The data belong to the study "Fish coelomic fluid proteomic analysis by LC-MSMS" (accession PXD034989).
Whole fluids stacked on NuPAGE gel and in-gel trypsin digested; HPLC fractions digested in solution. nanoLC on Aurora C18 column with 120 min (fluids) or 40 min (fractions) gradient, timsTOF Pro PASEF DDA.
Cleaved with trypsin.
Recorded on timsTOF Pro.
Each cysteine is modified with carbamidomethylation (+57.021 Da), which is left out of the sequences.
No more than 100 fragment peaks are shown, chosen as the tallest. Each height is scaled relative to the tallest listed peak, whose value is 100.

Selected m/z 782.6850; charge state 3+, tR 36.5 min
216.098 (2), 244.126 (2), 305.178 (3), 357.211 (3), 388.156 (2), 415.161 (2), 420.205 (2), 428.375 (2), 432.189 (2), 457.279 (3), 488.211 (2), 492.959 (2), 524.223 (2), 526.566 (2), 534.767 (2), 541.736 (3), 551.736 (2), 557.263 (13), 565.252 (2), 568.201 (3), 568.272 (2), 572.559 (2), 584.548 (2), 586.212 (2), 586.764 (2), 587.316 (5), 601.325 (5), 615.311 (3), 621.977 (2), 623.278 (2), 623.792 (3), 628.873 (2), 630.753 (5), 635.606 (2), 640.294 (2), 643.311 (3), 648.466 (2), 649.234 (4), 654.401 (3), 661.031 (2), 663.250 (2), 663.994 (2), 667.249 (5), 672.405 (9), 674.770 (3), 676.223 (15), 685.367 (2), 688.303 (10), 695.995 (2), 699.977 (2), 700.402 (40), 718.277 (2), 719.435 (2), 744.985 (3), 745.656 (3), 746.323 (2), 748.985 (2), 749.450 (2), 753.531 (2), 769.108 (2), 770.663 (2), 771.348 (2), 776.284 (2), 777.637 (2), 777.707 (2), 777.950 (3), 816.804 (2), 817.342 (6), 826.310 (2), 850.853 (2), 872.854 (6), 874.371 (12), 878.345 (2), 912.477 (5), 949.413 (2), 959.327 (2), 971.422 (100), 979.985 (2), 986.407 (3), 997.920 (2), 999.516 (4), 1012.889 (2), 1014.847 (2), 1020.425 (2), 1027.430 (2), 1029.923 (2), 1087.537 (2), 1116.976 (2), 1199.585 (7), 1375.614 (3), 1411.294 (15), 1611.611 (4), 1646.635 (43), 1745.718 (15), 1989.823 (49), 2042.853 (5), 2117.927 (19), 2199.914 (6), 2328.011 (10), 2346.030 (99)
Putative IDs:
1. IDKPFVPDSSCEPGEMHDGTK | confident, 99%
Monoisotopic mass: 2345.0304 Da | Error: +1.2 ppm | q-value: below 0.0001 | Residues the ladder does not order: P4-F5, P7-D8, G19-T20
What each peak is:
m/z 305.178: y3 +GTK
m/z 420.205: y4 +D
m/z 557.263: y5 +H
m/z 688.303: y6 +M
m/z 817.342: y7 +E
m/z 874.371: y8 +G
m/z 971.422: y9 +P
m/z 630.753: y11++ +CE
m/z 1646.635: y15
m/z 1745.718: y16 +V
m/z 1989.823: y18 +PF
m/z 2117.927: y19 +K
m/z 1116.976: y20++ +D
m/z 744.985: y20+++
m/z 357.211: b3 +IDK
m/z 601.325: b5 +PF
m/z 700.402: b6 +V
m/z 912.477: b8 +PD
m/z 999.516: b9 +S
m/z 623.792: b11++ +SC
m/z 1375.614: b12 +E
m/z 2199.914: b20
m/z 541.736: y10-H2O++
m/z 986.407: y18-H2O++
m/z 534.767: b10-H2O++
m/z 672.405: a6
m/z 2346.030: precursor
m/z 244.126: int DK
m/z 415.161: int PGEM
m/z 643.311: int PFVPDS
m/z 667.249: int PGEMHD
m/z 676.223: int PDSSCE